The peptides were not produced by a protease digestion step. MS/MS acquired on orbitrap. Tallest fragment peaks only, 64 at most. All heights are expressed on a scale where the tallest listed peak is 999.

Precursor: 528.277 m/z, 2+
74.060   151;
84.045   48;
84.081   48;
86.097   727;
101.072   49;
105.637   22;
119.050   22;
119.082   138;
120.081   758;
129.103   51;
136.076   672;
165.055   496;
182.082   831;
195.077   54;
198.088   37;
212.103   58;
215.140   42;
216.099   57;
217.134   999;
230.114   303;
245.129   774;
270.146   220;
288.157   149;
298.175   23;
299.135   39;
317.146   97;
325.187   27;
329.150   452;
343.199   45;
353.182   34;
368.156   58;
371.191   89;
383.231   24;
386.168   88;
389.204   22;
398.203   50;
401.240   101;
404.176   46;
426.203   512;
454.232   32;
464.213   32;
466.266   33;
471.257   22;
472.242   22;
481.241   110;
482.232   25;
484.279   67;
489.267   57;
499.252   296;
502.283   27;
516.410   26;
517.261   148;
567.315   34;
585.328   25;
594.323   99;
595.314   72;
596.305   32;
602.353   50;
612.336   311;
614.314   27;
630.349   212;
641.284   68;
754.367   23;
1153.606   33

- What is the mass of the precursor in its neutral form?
  1054.539 Da, from (m/z − 1.00728) × 2.

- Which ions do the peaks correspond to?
  74.060 is a1 | 84.045 is imm Q-NH3 | 86.097 is imm L/I | 101.072 is imm Q | 120.081 is imm F | 136.076 is imm Y | 182.082 is y1 | 198.088 is internal QS-H2O | 212.103 is b2-H2O | 216.099 is internal QS | 217.134 is internal PF-CO | 230.114 is b2 | 245.129 is internal PF | 270.146 is internal SSL-H2O | 288.157 is internal SSL | 299.135 is b3-H2O | 317.146 is b3 | 329.150 is y2 | 386.168 is b4-H2O | 401.240 is internal SSLL | 404.176 is b4 | 426.203 is y3 | 489.267 is a5 | 499.252 is b5-H2O | 517.261 is b5 | 602.353 is a6 | 612.336 is b6-H2O | 630.349 is b6

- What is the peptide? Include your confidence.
  TQSSLLPFY
Confidence: secure

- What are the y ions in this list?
  y1, y2 and y3.